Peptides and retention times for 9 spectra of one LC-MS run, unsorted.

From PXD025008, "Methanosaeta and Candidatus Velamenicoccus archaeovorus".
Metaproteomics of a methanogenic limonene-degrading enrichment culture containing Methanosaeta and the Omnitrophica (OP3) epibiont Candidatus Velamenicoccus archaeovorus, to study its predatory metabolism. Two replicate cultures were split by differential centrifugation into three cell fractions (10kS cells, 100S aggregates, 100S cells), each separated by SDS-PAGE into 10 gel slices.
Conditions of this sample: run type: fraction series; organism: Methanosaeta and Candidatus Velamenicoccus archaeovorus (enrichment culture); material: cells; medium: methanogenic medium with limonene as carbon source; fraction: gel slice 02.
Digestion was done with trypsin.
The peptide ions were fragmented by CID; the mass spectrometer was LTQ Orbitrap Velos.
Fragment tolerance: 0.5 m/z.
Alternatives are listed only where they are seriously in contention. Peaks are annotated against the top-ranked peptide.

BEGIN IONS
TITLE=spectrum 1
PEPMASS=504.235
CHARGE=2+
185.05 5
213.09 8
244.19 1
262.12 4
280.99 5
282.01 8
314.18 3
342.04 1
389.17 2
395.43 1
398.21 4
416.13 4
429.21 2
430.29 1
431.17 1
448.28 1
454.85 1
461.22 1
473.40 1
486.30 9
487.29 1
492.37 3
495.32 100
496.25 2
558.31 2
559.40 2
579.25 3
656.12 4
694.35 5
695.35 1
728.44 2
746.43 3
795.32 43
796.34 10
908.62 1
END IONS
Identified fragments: 262.12 [y2]; 579.25 [y5]; 694.35 [y6]; 795.32 [y7]; 398.21 [y7^2+]; 213.09 [b2]; 314.18 [b3]; 429.21 [b4]; 746.43 [b7]; 389.17 [y7-H2O^2+]; 185.05 [a2]; 495.32 [precursor-H2O^2+]; 695.35 [y6 isotope]; 796.34 [y7 isotope]
Best match: VLTDSDDSR
Match confidence: 0.99
tR = 14.1 min

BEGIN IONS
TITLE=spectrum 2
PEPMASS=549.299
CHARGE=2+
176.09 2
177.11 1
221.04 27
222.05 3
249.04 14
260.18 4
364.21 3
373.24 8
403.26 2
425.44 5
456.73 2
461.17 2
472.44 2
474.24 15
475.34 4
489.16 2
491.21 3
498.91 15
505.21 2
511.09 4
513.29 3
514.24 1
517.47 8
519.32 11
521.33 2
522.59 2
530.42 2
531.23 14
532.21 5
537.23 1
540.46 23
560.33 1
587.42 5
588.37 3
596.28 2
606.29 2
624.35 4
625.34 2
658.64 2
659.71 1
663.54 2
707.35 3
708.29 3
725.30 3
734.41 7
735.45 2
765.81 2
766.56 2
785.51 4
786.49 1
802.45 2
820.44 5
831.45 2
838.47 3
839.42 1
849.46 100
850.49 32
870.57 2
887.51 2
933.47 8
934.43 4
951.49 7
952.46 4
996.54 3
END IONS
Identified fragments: 260.18 [y2]; 373.24 [y3]; 474.24 [y4]; 587.42 [y5]; 734.41 [y6]; 849.46 [y7]; 996.54 [y8]; 498.91 [y8^2+]; 249.04 [b2]; 364.21 [b3]; 511.09 [b4]; 624.35 [b5]; 725.30 [b6]; 838.47 [b7]; 951.49 [b8]; 707.35 [b6-H2O]; 708.29 [b6-NH3]; 820.44 [b7-H2O]; 933.47 [b8-H2O]; 221.04 [a2]; 540.46 [precursor-H2O^2+]; 475.34 [y4 isotope]; 625.34 [b5 isotope]; 735.45 [y6 isotope]; 839.42 [b7 isotope]; 850.49 [y7 isotope]; 934.43 [b8-H2O isotope]; 952.46 [b8 isotope]
Best match: TFDM[Oxidation]LTLLK
Match confidence: 0.99
tR = 54.9 min

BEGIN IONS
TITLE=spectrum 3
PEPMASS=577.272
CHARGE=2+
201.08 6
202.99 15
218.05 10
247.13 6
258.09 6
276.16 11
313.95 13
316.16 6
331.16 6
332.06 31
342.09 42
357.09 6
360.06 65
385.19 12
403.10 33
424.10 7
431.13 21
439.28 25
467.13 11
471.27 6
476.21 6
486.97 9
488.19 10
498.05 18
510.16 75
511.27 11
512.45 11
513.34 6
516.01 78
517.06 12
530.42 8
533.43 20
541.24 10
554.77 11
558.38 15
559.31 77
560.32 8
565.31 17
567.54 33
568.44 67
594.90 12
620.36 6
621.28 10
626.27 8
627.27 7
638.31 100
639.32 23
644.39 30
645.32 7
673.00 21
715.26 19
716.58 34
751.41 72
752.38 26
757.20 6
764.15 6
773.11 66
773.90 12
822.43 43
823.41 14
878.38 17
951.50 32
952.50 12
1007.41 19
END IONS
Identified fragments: 276.16 [y2]; 439.28 [y3]; 510.16 [y4]; 638.31 [y5]; 751.41 [y6]; 822.43 [y7]; 951.50 [y8]; 476.21 [y8^2+]; 202.99 [b2]; 332.06 [b3]; 403.10 [b4]; 644.39 [b6]; 715.26 [b7]; 878.38 [b8]; 1007.41 [b9]; 258.09 [y2-H2O]; 620.36 [y5-H2O]; 621.28 [y5-NH3]; 385.19 [b4-H2O]; 626.27 [b6-H2O]; 488.19 [a5]; 568.44 [precursor-H2O^2+]; 511.27 [y4 isotope]; 639.32 [y5 isotope]; 645.32 [b6 isotope]; 752.38 [y6 isotope]; 823.41 [y7 isotope]; 952.50 [y8 isotope]
Best match: SDEALQAYEK
Match confidence: 0.99
tR = 27.7 min

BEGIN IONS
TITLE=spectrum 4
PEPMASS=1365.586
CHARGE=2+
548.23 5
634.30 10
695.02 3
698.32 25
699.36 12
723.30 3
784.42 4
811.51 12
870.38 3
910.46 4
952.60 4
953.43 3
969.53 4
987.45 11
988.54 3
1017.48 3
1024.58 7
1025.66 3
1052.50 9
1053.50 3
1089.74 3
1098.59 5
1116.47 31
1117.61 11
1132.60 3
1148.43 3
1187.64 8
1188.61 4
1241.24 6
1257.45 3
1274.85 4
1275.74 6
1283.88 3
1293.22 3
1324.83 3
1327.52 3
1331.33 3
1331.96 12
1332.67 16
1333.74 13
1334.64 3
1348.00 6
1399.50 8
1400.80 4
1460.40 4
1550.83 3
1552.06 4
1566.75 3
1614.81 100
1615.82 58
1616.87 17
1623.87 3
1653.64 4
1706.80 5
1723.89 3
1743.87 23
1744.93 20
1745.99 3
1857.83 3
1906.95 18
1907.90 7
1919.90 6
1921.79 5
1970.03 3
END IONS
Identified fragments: 698.32 [y6]; 811.51 [y7]; 910.46 [y8]; 1024.58 [y9]; 1187.64 [y10]; 1614.81 [y14]; 1743.87 [y15]; 1906.95 [y16]; 548.23 [b5]; 987.45 [b8]; 1116.47 [b9]; 1399.50 [b11]; 1706.80 [b14]; 1919.90 [b16]; 969.53 [b8-H2O]; 1098.59 [b9-H2O]; 699.36 [y6 isotope]; 988.54 [b8 isotope]; 1025.66 [y9 isotope]; 1117.61 [b9 isotope]; 1188.61 [y10 isotope]; 1615.82 [y14 isotope]; 1744.93 [y15 isotope]; 1907.90 [y16 isotope]
Best match: VM[Oxidation]ADDFEYEPWGSYNVIGFM[Oxidation]AEK
Match confidence: 0.99
tR = 74.0 min

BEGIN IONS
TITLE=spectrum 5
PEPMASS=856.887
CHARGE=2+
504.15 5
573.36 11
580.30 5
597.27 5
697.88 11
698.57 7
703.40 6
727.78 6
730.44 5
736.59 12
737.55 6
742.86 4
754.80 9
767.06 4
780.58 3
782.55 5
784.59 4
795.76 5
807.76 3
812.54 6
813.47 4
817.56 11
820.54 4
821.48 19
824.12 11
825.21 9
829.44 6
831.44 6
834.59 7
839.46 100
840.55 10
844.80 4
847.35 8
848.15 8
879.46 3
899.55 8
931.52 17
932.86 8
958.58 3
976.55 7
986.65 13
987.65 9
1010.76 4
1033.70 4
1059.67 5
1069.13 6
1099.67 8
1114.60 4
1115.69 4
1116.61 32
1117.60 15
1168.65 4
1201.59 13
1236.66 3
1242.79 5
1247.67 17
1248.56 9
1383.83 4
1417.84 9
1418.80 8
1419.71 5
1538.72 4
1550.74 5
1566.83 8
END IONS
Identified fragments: 703.40 [y6]; 817.56 [y7]; 931.52 [y8]; 1059.67 [y9]; 1116.61 [y10]; 1247.67 [y11]; 697.88 [y12^2+]; 754.80 [y13^2+]; 597.27 [b5]; 782.55 [b7]; 1566.83 [b14]; 1099.67 [y10-NH3]; 580.30 [b5-NH3]; 879.46 [b8-NH3]; 1538.72 [a14]; 1117.60 [y10 isotope]; 1248.56 [y11 isotope]
Best match: GFNFMGQNNNEEALK
Match confidence: 0.99
tR = 48.7 min

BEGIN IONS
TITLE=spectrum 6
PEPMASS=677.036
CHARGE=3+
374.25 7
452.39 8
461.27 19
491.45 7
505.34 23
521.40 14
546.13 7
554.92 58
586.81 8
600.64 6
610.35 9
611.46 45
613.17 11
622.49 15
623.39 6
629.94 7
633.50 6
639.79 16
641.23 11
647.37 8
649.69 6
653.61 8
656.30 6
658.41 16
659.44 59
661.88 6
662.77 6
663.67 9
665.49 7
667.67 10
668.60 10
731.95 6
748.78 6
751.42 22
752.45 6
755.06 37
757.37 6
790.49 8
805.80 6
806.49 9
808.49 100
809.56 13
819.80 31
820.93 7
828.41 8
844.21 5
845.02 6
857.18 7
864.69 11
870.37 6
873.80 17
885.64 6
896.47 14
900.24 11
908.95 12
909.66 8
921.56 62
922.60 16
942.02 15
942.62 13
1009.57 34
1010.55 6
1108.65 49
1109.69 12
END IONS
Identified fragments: 374.25 [y3]; 521.40 [y4]; 622.49 [y5]; 751.42 [y6]; 808.49 [y7]; 921.56 [y8]; 461.27 [y8^2+]; 873.80 [y16^2+]; 908.95 [y17^2+]; 896.47 [b9]; 1009.57 [b10]; 505.34 [b10^2+]; 1108.65 [b11]; 554.92 [b11^2+]; 611.46 [b12^2+]; 639.79 [b13^2+]; 755.06 [b15^2+]; 828.41 [b16^2+]; 885.64 [b17^2+]; 942.02 [b18^2+]; 790.49 [y7-H2O]; 864.69 [y16-H2O^2+]; 819.80 [b16-H2O^2+]; 623.39 [y5 isotope]; 752.45 [y6 isotope]; 809.56 [y7 isotope]; 922.60 [y8 isotope]; 1010.55 [b10 isotope]; 1109.69 [b11 isotope]
Best match: VLAPNGTENLVIGETFNIK
Match confidence: 0.99
tR = 63.2 min

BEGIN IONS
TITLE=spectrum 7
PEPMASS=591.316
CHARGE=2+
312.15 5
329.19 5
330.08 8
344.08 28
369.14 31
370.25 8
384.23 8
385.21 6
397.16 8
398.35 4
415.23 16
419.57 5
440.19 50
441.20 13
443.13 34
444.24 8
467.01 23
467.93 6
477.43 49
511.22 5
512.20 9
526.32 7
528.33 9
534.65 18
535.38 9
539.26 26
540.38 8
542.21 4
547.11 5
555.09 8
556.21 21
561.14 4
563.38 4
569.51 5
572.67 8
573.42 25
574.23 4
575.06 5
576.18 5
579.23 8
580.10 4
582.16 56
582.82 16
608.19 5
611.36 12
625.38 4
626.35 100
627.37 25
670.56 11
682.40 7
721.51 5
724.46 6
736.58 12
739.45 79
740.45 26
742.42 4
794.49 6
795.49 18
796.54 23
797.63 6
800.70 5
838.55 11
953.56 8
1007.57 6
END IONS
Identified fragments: 312.15 [y2]; 369.14 [y3]; 440.19 [y4]; 539.26 [y5]; 626.35 [y6]; 739.45 [y7]; 838.55 [y8]; 953.56 [y9]; 477.43 [y9^2+]; 534.65 [y10^2+]; 344.08 [b3]; 443.13 [b4]; 556.21 [b5]; 742.42 [b7]; 1007.57 [b10]; 608.19 [y6-H2O]; 625.38 [b6-H2O]; 724.46 [b7-H2O]; 415.23 [a4]; 582.16 [precursor-H2O^2+]; 370.25 [y3 isotope]; 441.20 [y4 isotope]; 444.24 [b4 isotope]; 540.38 [y5 isotope]; 627.37 [y6 isotope]; 740.45 [y7 isotope]
Best match: IDDVLSVAGHR
Match confidence: 0.99
tR = 35.2 min

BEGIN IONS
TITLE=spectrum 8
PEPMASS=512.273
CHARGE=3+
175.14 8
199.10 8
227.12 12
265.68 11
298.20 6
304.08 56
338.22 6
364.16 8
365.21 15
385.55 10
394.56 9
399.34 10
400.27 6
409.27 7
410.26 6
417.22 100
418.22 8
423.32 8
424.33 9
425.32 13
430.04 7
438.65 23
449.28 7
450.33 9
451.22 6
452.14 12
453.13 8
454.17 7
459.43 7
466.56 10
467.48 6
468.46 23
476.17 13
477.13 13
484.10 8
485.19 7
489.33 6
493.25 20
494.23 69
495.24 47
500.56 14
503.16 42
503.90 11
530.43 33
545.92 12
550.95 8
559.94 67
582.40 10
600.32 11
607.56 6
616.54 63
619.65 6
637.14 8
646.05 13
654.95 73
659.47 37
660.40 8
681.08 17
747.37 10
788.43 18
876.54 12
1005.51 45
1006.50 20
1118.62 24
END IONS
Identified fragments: 175.14 [y1]; 304.08 [y2]; 417.22 [y3]; 530.43 [y4]; 265.68 [y4^2+]; 659.47 [y5]; 788.43 [y6]; 468.46 [y7^2+]; 619.65 [y11^2+]; 654.95 [y12^2+]; 227.12 [b2]; 298.20 [b3]; 600.32 [b7]; 747.37 [b8]; 876.54 [b9]; 438.65 [b9^2+]; 1005.51 [b10]; 503.16 [b10^2+]; 1118.62 [b11]; 559.94 [b11^2+]; 616.54 [b12^2+]; 681.08 [b13^2+]; 399.34 [y3-H2O]; 459.43 [y7-H2O^2+]; 646.05 [y12-H2O^2+]; 424.33 [b5-H2O]; 582.40 [b7-H2O]; 365.21 [b8-H2O^2+]; 494.23 [b10-H2O^2+]; 550.95 [b11-H2O^2+]; 607.56 [b12-H2O^2+]; 199.10 [a2]; 418.22 [y3 isotope]; 660.40 [y5 isotope]; 1006.50 [b10 isotope]
Best match: LIASGASFEEILER
Match confidence: 0.99
tR = 62.7 min

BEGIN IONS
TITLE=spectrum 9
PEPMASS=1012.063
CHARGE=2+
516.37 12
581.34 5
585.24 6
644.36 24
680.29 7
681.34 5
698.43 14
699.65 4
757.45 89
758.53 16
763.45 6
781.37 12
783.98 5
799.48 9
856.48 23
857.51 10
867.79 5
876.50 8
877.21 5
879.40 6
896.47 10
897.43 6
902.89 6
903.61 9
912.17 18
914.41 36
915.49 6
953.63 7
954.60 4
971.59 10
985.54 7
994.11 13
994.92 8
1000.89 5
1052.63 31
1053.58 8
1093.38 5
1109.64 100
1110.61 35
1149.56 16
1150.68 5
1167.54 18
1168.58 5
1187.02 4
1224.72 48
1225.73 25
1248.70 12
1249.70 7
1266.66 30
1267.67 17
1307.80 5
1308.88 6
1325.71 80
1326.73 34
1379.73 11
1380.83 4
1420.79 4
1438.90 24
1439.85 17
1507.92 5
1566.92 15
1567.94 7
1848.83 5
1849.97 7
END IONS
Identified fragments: 516.37 [y4]; 644.36 [y5]; 757.45 [y6]; 856.48 [y7]; 1052.63 [y9]; 1109.64 [y10]; 1224.72 [y11]; 1325.71 [y12]; 1438.90 [y13]; 1566.92 [y14]; 783.98 [y14^2+]; 876.50 [y16^2+]; 912.17 [y17^2+]; 585.24 [b6]; 698.43 [b7]; 799.48 [b8]; 914.41 [b9]; 971.59 [b10]; 1167.54 [b12]; 1266.66 [b13]; 1379.73 [b14]; 1507.92 [b15]; 1307.80 [y12-H2O]; 1420.79 [y13-H2O]; 680.29 [b7-H2O]; 781.37 [b8-H2O]; 896.47 [b9-H2O]; 1149.56 [b12-H2O]; 1248.70 [b13-H2O]; 758.53 [y6 isotope]; 857.51 [y7 isotope]; 915.49 [b9 isotope]; 1053.58 [y9 isotope]; 1110.61 [y10 isotope]; 1168.58 [b12 isotope]; 1225.73 [y11 isotope]; 1267.67 [b13 isotope]; 1326.73 [y12 isotope]; 1380.83 [b14 isotope]; 1439.85 [y13 isotope]; 1567.94 [y14 isotope]
Best match: VTAGQQLTDGPVVLQDILR
Match confidence: 0.99
tR = 71.1 min